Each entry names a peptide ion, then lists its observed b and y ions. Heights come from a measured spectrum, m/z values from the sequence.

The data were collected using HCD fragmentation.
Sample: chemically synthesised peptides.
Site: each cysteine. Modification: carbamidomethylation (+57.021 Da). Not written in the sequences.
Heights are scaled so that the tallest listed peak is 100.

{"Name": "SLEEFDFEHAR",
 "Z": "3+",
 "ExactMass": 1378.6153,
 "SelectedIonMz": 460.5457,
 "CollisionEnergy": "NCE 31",
 "mz_array": [175.119,192.111,201.123,246.156,256.632,330.166,383.215,387.680,461.214,512.258,525.736,590.257,659.326,774.353,921.421,1050.464],
 "intensity_array": [47,10,78,47,5,57,94,43,82,84,28,37,99,100,73,8],
 "ann": ["y1","y3^2","b2","y2","y4^2","b3","y3","y6^2","y7^2","y4","y8^2","y9^2","y5","y6","y7","y8"]}

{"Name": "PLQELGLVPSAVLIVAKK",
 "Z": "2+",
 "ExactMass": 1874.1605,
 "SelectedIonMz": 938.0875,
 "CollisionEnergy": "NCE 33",
 "mz_array": [147.113,211.144,275.208,339.203,346.245,445.313,468.245,558.397,638.351,671.481,751.435,770.550,850.503,928.619,1025.672,1105.625,1124.740,1204.694,1237.824,1294.846,1407.930,1536.972],
 "intensity_array": [3,15,5,46,8,14,46,8,19,8,33,2,27,2,100,3,30,3,11,47,14,7],
 "ann": ["y1","b2","y2","b3","y3","y4","b4","y5","b6","y6","b7","y7","b8","y9","y10","b11","y11","b12","y12","y13","y14","y15"]}

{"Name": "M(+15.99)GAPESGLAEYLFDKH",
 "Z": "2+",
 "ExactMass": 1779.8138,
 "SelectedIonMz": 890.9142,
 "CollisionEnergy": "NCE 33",
 "mz_array": [156.077,205.064,276.101,284.172,399.199,502.197,546.267,589.229,640.320,646.250,659.351,704.841,753.367,759.334,788.886,822.414,830.371,951.457,1022.494,1135.578,1192.600,1279.632,1408.674,1505.727],
 "intensity_array": [43,100,73,13,9,2,13,1,3,1,10,1,26,1,3,10,2,8,12,3,8,14,4,38],
 "ann": ["y1","b2","b3","y2","y3","b5","y4","b6","y11^2","b7","y5","y12^2","y13^2","b8","y14^2","y6","b9","y7","y8","y9","y10","y11","y12","y13"]}

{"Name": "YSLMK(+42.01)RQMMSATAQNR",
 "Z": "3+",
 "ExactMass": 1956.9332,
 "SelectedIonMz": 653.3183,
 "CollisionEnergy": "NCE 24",
 "mz_array": [251.103,417.220,475.250,488.258,540.770,589.305,606.290,647.311,649.806,660.342,685.325,732.364,735.849,747.374,797.884,854.426,878.415,897.942,949.492,1080.533],
 "intensity_array": [26,8,29,27,40,55,28,99,8,44,7,61,8,96,98,100,42,62,9,22],
 "ann": ["b2","y3","b7^2","y4","b8^2","y5","b9^2","y11^2","b10^2","y6","b11^2","y12^2","b12^2","y7","y13^2","y14^2","y8","y15^2","b7","b8"]}

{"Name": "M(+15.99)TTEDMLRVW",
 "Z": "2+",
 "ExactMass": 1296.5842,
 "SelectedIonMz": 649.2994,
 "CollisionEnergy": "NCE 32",
 "mz_array": [205.097,249.090,304.166,350.138,460.267,497.720,573.351,594.208,704.391,819.418,948.461,994.433,1049.508,1093.502,1150.556],
 "intensity_array": [44,50,9,5,34,5,33,3,50,79,71,8,100,7,17],
 "ann": ["y1","b2","y2","b3","y3","b8^2","y4","b5","y5","y6","y7","b8","y8","b9","y9"]}

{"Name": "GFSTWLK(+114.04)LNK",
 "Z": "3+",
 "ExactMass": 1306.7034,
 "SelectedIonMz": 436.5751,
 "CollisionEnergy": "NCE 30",
 "mz_array": [147.113,205.097,261.156,292.129,308.692,365.235,374.240,458.274,508.798,552.314,579.256,616.378,729.462,915.541],
 "intensity_array": [29,46,56,7,5,9,63,30,6,4,1,100,78,48],
 "ann": ["y1","b2","y2","b3","y4^2","y5^2","y3","y6^2","y7^2","y8^2","b5","y4","y5","y6"]}

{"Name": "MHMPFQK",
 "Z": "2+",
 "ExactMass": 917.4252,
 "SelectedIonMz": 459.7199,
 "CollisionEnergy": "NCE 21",
 "mz_array": [147.113,269.107,275.171,394.200,400.147,519.293,644.268,650.333,772.327,787.392],
 "intensity_array": [15,100,4,63,52,52,7,96,11,19],
 "ann": ["y1","b2","y2","y6^2","b3","y4","b5","y5","b6","y6"]}

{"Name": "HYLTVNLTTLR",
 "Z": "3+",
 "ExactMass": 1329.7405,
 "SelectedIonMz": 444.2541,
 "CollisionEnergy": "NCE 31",
 "mz_array": [175.119,195.129,245.653,258.134,288.203,301.130,389.251,414.214,490.298,515.261,603.382,614.330,717.425,728.373,841.457],
 "intensity_array": [24,1,1,2,12,39,66,17,100,38,29,14,25,31,2],
 "ann": ["y1","y3^2","y4^2","b4^2","y2","b2","y3","b3","y4","b4","y5","b5","y6","b6","b7"]}

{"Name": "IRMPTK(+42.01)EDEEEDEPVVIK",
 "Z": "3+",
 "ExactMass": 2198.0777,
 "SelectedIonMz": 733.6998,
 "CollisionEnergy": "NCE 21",
 "mz_array": [147.113,260.197,270.192,278.197,359.265,385.223,401.233,449.744,464.753,507.258,529.274,555.386,571.779,593.796,599.333,636.300,651.309,684.429,700.822,715.830,758.335,769.439,799.456,800.883,822.857,871.383,898.482,899.933,920.917,928.499,965.453,970.451,1013.508,1026.993,1057.541,1142.551,1186.584,1271.594,1301.611,1430.653],
 "intensity_array": [29,42,15,2,17,11,11,26,7,46,10,51,59,2,10,100,8,27,68,6,24,36,81,7,39,11,29,8,32,78,15,50,26,24,49,30,17,13,16,8],
 "ann": ["y1","y2","b2","y5^2","y3","b6^2","b3","b7^2","y8^2","b8^2","y9^2","y5","b9^2","y10^2","b5","b10^2","y11^2","y6","b11^2","y12^2","b12^2","b6","y7","y13^2","b13^2","b14^2","b7","y15^2","b15^2","y8","y16^2","b16^2","b8","b17^2","y9","b9","y10","b10","y11","y12"]}